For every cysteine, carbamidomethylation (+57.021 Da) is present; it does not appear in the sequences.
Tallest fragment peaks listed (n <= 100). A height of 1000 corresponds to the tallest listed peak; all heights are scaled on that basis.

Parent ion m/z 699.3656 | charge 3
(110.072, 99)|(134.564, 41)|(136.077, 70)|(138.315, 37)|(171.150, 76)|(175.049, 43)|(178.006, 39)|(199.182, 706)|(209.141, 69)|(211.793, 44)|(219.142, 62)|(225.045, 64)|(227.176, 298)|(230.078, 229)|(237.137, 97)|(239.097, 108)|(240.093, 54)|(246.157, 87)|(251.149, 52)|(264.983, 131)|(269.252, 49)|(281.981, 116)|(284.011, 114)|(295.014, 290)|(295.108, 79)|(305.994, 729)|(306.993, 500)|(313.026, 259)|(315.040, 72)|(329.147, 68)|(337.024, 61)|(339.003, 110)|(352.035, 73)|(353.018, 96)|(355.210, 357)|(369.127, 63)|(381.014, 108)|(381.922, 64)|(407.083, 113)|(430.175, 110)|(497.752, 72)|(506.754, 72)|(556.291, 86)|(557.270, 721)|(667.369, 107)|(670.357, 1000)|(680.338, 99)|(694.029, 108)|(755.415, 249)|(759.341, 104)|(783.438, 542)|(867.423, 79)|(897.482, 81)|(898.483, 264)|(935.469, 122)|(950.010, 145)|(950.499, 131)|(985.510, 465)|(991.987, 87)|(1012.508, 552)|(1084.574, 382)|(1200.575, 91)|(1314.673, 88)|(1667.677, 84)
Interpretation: LLYEHVTEVDNLLSDHAK
Posterior probability: 99%
Mods: none
Chemical formula: C93H146N24O31
Calculated monoisotopic mass: 2095.0586 Da
Backbone bonds with an ion: 10 of 17
Species: Homo sapiens
Peak identities:
y3 +HAK: 355.210
y5 +SD: 557.270
y6 +L: 670.357
y7 +L: 783.438
y8 +N: 897.482
y9 +D: 1012.508
y9(2+): 506.754
y10(2+) +V: 556.291
y16(2+): 935.469
y17(2+) +L: 991.987
b2 +LL: 227.176
b6: 755.415
b8 +TE: 985.510
b9 +V: 1084.574
y9-18(2+): 497.752
a2: 199.182
int HV-28: 209.141
int DN: 230.078
int HV: 237.137
int VDN: 329.147
int YEH: 430.175
Imm-H: 110.072
Imm-Y: 136.077

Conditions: The sample is from Homo sapiens. The peptides result from digestion with trypsin. Method used for fragmentation: HCD.